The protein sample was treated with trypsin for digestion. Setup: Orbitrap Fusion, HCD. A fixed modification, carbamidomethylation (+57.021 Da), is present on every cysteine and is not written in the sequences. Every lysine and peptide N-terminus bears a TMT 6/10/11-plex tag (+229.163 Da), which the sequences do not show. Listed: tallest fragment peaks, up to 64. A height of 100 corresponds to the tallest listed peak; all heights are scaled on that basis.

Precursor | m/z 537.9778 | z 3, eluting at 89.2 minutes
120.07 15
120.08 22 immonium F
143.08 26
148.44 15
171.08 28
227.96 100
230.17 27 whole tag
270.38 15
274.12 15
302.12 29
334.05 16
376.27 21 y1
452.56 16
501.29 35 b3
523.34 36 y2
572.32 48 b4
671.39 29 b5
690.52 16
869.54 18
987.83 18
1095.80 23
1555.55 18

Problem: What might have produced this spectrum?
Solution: AAEAVLSSMFK (0.99)

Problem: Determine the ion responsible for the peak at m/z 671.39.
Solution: The ion observed at m/z 671.39 is b5. It represents the first 5 residues (AAEAV), charge 1+.

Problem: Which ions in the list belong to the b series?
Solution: b3, b4 and b5.